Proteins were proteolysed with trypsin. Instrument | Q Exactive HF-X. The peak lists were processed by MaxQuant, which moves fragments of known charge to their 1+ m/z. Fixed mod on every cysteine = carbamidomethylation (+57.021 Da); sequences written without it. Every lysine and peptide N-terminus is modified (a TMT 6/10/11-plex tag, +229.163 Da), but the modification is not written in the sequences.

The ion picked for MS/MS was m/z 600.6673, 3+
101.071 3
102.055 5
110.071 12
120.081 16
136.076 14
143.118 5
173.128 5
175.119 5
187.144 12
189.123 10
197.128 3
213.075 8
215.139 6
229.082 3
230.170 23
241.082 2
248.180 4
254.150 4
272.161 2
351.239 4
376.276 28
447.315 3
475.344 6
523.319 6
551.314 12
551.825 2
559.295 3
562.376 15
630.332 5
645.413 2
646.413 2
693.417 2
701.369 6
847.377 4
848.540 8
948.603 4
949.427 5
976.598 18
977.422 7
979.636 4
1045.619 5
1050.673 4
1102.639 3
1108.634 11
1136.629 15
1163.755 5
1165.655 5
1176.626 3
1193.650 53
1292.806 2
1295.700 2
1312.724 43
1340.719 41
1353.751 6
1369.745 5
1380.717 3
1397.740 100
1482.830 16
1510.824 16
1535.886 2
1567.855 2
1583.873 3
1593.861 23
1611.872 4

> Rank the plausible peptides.
NKFQCGFGLTIG [99%]

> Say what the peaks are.
101.071	Imm-Q
120.081	Imm-F
187.144	int. LT-CO
189.123	y2
197.128	int. LT-H2O
215.139	int. LT
230.170	tag ion
272.161	y3-H2O
351.239	b2++
848.540	b3
948.603	a4
976.598	b4
1108.634	a5
1136.629	b5
1165.655	a6
1176.626	b6-NH3
1193.650	b6
1312.724	a7
1340.719	b7
1369.745	a8
1380.717	b8-NH3
1397.740	b8
1482.830	a9
1510.824	b9
1583.873	a10
1593.861	b10-H2O
1611.872	b10

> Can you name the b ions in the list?
b2, b3, b4, b5, b6, b7, b8, b9 and b10.

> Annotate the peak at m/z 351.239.
The ion b2++ accounts for m/z 351.239: the first 2 residues (NK), charge 2+.

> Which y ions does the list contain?
y2.

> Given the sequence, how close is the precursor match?
Taking 600.6675 as the calculated m/z, the error equals -0.3 ppm.